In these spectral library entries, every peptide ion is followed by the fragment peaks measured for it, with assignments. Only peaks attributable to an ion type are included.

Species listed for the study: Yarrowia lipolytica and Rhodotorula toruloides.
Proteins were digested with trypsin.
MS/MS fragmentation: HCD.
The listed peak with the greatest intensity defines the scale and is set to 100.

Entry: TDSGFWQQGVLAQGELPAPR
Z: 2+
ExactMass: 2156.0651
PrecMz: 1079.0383
data:
  - [120.081, 7, "imm(F)"]
  - [159.091, 13, "imm(W)"]
  - [272.173, 22, "y2"]
  - [315.145, 7, "WQ internal"]
  - [440.264, 66, "y4"]
  - [508.202, 12, "b5"]
  - [553.349, 32, "y5"]
  - [694.288, 17, "b6"]
  - [739.414, 46, "y7"]
  - [822.343, 8, "b7"]
  - [825.450, 9, "y15 2+"]
  - [867.473, 31, "y8"]
  - [938.511, 51, "y9"]
  - [950.398, 16, "b8"]
  - [1051.596, 74, "y10"]
  - [1089.472, 10, "b10-NH3"]
  - [1106.504, 13, "b10"]
  - [1150.650, 21, "y11"]
  - [1207.685, 100, "y12"]
  - [1219.572, 12, "b11"]
  - [1318.721, 15, "y13-NH3"]
  - [1335.741, 60, "y13"]
  - [1418.682, 9, "b13"]
  - [1446.764, 11, "y14-NH3"]
  - [1463.808, 47, "y14"]
  - [1649.874, 21, "y15"]
Match probability: 0.99

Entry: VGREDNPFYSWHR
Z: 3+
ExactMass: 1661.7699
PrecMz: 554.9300
data:
  - [110.071, 6, "imm(H)"]
  - [120.080, 4, "imm(F)"]
  - [129.102, 3, "a2"]
  - [136.075, 15, "imm(Y)"]
  - [159.091, 4, "imm(W)"]
  - [175.118, 9, "y1"]
  - [217.133, 8, "PF-CO internal"]
  - [245.128, 2, "PF internal"]
  - [249.632, 2, "y3 2+"]
  - [251.102, 2, "YS internal"]
  - [293.148, 3, "y4 2+"]
  - [312.178, 7, "y2"]
  - [327.646, 4, "b6-NH3 2+"]
  - [336.159, 9, "b6 2+"]
  - [374.680, 8, "y5 2+"]
  - [376.172, 12, "b7-NH3 2+"]
  - [384.685, 28, "b7 2+"]
  - [449.707, 4, "b8-NH3 2+"]
  - [458.218, 6, "b8 2+"]
  - [496.741, 14, "y7 2+"]
  - [498.257, 12, "y3"]
  - [548.923, 2, "p-H2O 3+"]
  - [549.255, 13, "p-NH3 3+"]
  - [557.268, 6, "b5"]
  - [585.289, 49, "y4"]
  - [653.301, 3, "b6-H2O"]
  - [654.284, 11, "b6-NH3"]
  - [671.310, 80, "b6"]
  - [731.328, 4, "y5-NH3"]
  - [748.351, 100, "y5"]
  - [773.355, 6, "y12-H2O 2+"]
  - [782.355, 3, "y12 2+"]
  - [887.435, 4, "a8"]
  - [895.419, 16, "y6"]
  - [898.405, 4, "b8-NH3"]
  - [915.429, 17, "b8"]
  - [992.481, 3, "y7"]
Match probability: 0.99